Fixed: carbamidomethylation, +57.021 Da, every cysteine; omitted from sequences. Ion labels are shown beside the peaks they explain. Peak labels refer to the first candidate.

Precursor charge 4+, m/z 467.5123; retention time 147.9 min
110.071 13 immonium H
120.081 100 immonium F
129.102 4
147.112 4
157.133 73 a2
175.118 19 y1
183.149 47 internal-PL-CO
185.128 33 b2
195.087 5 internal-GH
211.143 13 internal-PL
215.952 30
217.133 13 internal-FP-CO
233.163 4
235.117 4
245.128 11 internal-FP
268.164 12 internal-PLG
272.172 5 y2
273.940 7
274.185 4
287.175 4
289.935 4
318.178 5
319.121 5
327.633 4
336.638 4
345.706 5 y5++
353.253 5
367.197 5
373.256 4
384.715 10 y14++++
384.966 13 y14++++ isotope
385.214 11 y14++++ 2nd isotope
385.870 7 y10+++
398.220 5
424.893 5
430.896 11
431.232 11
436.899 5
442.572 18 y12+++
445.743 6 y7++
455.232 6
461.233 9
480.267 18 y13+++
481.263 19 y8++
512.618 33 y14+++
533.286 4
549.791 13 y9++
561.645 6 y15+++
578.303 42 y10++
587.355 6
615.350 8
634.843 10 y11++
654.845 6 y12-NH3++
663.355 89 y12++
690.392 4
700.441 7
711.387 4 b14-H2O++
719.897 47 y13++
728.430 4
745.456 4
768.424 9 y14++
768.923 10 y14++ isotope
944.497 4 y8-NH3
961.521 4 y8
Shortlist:
1. ALFPLGLGHAAEYVRPR (very high)
Mods: none
Chemical formula: C87H135N25O21
Share of listed intensity explained: 80%
Organism: Mus musculus
Measured neutral mass: 1866.020 Da

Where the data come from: Species listed for the study: Homo sapiens and Mus musculus. Recorded for this sample: material: heart; time: adult (90 days); extract: mitochondria-enriched protein extract. The enzyme used for digestion was trypsin. Measurements were performed with Q Exactive as the instrument.